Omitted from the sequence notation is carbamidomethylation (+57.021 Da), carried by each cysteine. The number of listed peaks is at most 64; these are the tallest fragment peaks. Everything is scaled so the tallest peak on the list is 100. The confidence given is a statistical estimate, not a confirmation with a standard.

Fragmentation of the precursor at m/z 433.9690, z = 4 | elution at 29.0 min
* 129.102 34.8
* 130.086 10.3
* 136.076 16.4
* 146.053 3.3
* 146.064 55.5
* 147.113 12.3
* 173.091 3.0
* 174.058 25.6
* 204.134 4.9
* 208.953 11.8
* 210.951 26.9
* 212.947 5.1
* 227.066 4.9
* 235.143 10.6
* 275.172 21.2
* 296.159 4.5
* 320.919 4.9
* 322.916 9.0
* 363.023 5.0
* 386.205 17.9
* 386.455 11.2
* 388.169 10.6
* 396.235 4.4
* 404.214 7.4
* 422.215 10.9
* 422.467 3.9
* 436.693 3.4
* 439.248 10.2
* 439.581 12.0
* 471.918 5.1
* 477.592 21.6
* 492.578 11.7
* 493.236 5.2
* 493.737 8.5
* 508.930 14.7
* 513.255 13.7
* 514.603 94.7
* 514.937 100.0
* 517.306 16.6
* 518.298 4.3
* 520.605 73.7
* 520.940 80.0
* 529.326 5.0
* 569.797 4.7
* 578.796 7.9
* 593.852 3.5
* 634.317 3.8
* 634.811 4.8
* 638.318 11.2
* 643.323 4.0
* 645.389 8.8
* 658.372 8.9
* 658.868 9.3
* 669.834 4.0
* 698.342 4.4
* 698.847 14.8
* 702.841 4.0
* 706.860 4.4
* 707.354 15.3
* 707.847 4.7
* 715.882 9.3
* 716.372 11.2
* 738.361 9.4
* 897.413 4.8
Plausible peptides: {"[Acetyl]-MEDEERQKKLEAGK": "firm, 99%"}
Modified residues: acetylation on the N-terminus
Molecular formula: C71H121N21O27S
Theoretical neutral mass: 1731.8461 Da
Precursor mass error: +0.4 ppm
Intensity explained: 45%
Backbone bonds with an ion: 10 of 13
Source protein: A-kinase anchor protein 9 (AKAP9, Q99996)
Species: Homo sapiens
Matched peaks:
* 129.102 34.8 (y1-H2O+)
* 130.086 10.3 (y1-NH3+)
* 136.076 16.4 (unknown)
* 146.053 3.3 (unknown)
* 146.064 55.5 (a1+)
* 147.113 12.3 (y1+)
* 173.091 3.0 (unknown)
* 174.058 25.6 (b1+)
* 204.134 4.9 (y2+)
* 208.953 11.8 (unknown)
* 210.951 26.9 (unknown)
* 212.947 5.1 (unknown)
* 227.066 4.9 (unknown)
* 235.143 10.6 (unknown)
* 275.172 21.2 (y3+)
* 296.159 4.5 (unknown)
* 320.919 4.9 (unknown)
* 322.916 9.0 (unknown)
* 363.023 5.0 (unknown)
* 386.205 17.9 (y4-H2O+)
* 386.455 11.2 (unknown)
* 388.169 10.6 (unknown)
* 396.235 4.4 (y10+++)
* 404.214 7.4 (y4+)
* 422.215 10.9 (unknown)
* 422.467 3.9 (unknown)
* 436.693 3.4 (unknown)
* 439.248 10.2 (y11+++)
* 439.581 12.0 (y11+++ isotope)
* 471.918 5.1 (unknown)
* 477.592 21.6 (y12+++)
* 492.578 11.7 (unknown)
* 493.236 5.2 (unknown)
* 493.737 8.5 (unknown)
* 508.930 14.7 (unknown)
* 513.255 13.7 (unknown)
* 514.603 94.7 (unknown)
* 514.937 100.0 (unknown)
* 517.306 16.6 (unknown)
* 518.298 4.3 (unknown)
* 520.605 73.7 (y13+++)
* 520.940 80.0 (y13+++ isotope)
* 529.326 5.0 (y9++)
* 569.797 4.7 (unknown)
* 578.796 7.9 (unknown)
* 593.852 3.5 (y10++)
* 634.317 3.8 (unknown)
* 634.811 4.8 (unknown)
* 638.318 11.2 (unknown)
* 643.323 4.0 (unknown)
* 645.389 8.8 (y6+)
* 658.372 8.9 (y11++)
* 658.868 9.3 (y11++ isotope)
* 669.834 4.0 (unknown)
* 698.342 4.4 (unknown)
* 698.847 14.8 (unknown)
* 702.841 4.0 (unknown)
* 706.860 4.4 (unknown)
* 707.354 15.3 (unknown)
* 707.847 4.7 (unknown)
* 715.882 9.3 (y12++)
* 716.372 11.2 (unknown)
* 738.361 9.4 (unknown)
* 897.413 4.8 (unknown)

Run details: Species sampled: Homo sapiens. Protease used: trypsin. These are HCD spectra.